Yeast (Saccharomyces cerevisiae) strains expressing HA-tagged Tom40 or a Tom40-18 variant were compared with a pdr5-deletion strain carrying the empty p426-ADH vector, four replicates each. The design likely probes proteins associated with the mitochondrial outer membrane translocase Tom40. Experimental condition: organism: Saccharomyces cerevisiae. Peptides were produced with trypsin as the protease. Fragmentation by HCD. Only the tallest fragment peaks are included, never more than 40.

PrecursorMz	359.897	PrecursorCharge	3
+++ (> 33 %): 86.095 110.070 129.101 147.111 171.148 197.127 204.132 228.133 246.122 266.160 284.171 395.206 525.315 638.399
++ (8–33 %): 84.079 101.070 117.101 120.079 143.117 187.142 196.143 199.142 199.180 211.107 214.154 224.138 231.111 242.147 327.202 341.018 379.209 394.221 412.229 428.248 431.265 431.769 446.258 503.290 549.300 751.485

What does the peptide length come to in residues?
The peptide is 9 residues long.

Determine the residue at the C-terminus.
Lysine (K).

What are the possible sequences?
VVQLILQHK (confident, 99%)

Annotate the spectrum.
{"imm. K-NH3": 84.079, "imm. L/I": 86.095, "imm. Q": 101.070, "imm. H": 110.070, "y1-H2O": 129.101, "y1": 147.111, "a2": 171.148, "b2": 199.142, "internal QL-CO": 214.154, "internal VQ": 228.133, "internal QL": 242.147, "y2-H2O": 266.160, "y2": 284.171, "b3": 327.202, "internal LQH": 379.209, "y3-H2O": 394.221, "y3-NH3": 395.206, "y3": 412.229, "y7-NH3++": 431.769, "y4": 525.315, "y5": 638.399, "y6": 751.485}

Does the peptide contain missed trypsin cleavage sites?
None present.